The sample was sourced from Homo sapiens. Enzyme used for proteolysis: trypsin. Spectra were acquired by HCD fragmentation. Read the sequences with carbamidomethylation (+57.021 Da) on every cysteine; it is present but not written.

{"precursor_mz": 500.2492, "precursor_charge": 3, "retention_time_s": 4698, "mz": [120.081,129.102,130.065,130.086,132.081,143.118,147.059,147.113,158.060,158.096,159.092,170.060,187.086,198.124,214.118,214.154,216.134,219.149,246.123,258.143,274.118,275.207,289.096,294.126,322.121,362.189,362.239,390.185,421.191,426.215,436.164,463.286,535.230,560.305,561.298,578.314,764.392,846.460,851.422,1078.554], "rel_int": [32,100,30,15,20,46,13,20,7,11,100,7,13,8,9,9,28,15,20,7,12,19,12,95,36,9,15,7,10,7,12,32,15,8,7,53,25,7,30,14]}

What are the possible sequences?
1) [+43.0058]-MFVGGLSWDTSKK (near certain)

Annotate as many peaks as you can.
120.081 imm. F
129.102 y1-18
130.086 y1-17
147.059 a1
147.113 y1
159.092 imm. W
198.124 internal-SK-18
214.118 internal-VGG
216.134 internal-SK
246.123 internal-SW-28
258.143 internal-GLS
274.118 internal-SW
275.207 y2
294.126 a2
322.121 b2
362.239 y3
421.191 b3
426.215 y7^2
463.286 y4
535.230 b5
560.305 y5-18
578.314 y5
764.392 y6
851.422 y7
1078.554 y10

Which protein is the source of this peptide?
Heterogeneous nuclear ribonucleoprotein A/B (HNRNPAB, Q99729), residues 71 to 83.

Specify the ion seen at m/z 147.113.
The peak at m/z 147.113 is y1: the last residue (K), charge 1+.

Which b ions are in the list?
b2, b3 and b5.